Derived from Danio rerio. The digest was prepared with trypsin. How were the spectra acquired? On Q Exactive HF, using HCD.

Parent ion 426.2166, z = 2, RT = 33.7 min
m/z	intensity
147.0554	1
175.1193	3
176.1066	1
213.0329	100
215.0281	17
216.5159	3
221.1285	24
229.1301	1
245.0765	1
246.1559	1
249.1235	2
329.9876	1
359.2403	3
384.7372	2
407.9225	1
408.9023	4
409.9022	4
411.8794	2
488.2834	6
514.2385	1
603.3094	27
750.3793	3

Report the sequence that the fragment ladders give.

From precursor m/z 426.2166 and charge 2+, the neutral mass comes to 850.419 Da.

Series: y; read from: C-terminus; start: water plus a proton (19.018):
y1 175.1193: +156.1015 = R
y2 246.1559: +71.0366 = A
y3 359.2403: +113.0844 = L/I
y4 488.2834: +129.0431 = E
y5 603.3094: +115.0260 = D
y6 750.3793: +147.0699 = F
Last y -> MH+ (whole peptide): 101.05 = T

Peptide match TFDEIAR; calc. mass 850.418 Da. Caveat: nothing in these steps tells L from I.

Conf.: 0.99
Fragment annotation:
  175.1193 y1 +R
  246.1559 y2 +A
  359.2403 y3 +I
  488.2834 y4 +E
  603.3094 y5 +D
  750.3793 y6 +F
  249.1235 b2 +TF
  229.1301 y2-NH3
  221.1285 a2